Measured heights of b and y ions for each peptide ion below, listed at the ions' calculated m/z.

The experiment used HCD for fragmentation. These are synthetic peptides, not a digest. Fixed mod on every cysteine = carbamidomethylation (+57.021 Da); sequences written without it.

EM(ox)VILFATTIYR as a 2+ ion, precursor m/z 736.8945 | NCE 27
175.119(4.00) y1
277.085(34.01) b2
338.182(8.00) y2
376.154(39.99) b3
451.266(4.00) y3
489.238(25.00) b4
552.314(12.00) y4
602.322(9.00) b5
653.362(24.00) y5
724.399(50.98) y6
749.390(1.00) b6
820.427(1.00) b7
871.467(100.00) y7
984.551(100.00) y8
1097.635(46.00) y9
1196.704(26.00) y10

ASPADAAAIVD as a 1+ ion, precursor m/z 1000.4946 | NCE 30
233.113(6.00) y2
256.129(9.00) b3
327.166(10.00) b4
442.193(17.00) b5
513.230(31.01) b6
584.267(60.99) b7
655.305(100.00) b8
768.389(33.01) b9

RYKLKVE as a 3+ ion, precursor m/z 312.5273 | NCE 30
148.060(58.98) y1
247.129(23.00) y2
281.179(18.99) b4^2+
320.172(100.00) b2
345.227(42.99) b5^2+
375.224(56.01) y3
394.761(16.00) b6^2+
448.267(72.02) b3
488.308(23.00) y4
561.351(37.01) b4
616.403(4.00) y5
689.446(14.00) b5

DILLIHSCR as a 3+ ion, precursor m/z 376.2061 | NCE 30
175.119(10.00) y1
229.118(13.00) b2
280.124(93.99) y4^2+
335.150(6.00) y2
336.666(37.01) y5^2+
393.208(21.00) y6^2+
422.182(64.99) y3
449.750(22.00) y7^2+
559.241(100.00) y4
672.325(64.99) y5
785.409(11.00) y6

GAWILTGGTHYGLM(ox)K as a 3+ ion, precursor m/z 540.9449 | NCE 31
129.066(9.00) b2
147.113(12.00) y1
294.148(9.00) y2
315.145(70.02) b3
382.692(6.00) y6^2+
407.232(2.00) y3
428.229(14.00) b4
433.215(3.00) y7^2+
461.726(7.00) y8^2+
464.254(13.00) y4
490.237(38.99) y9^2+
540.761(100.00) y10^2+
579.291(3.00) b11^2+
597.303(95.02) y11^2+
627.317(16.00) y5
653.845(30.00) y12^2+
746.884(3.00) y13^2+
764.376(8.00) y6
865.424(2.00) y7
922.445(4.00) y8
979.467(18.01) y9
1080.514(18.99) y10
1193.598(5.00) y11

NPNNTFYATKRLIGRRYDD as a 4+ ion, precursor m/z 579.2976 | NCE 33
134.045(9.47) y1
212.103(30.52) b2
326.146(9.47) b3
431.246(1.05) y10^3+
440.189(2.11) b4
464.928(8.42) y11^3+
488.607(28.42) y12^3+
504.267(2.11) y8^2+
542.962(100.00) y13^3+
591.985(85.25) y14^3+
625.667(63.13) y15^3+
663.682(93.70) y16^3+
696.889(4.21) y11^2+
701.696(67.38) y17^3+
732.408(8.42) y12^2+
734.047(9.47) y18^3+
813.939(6.32) y13^2+
887.473(7.37) y14^2+
937.997(3.16) y15^2+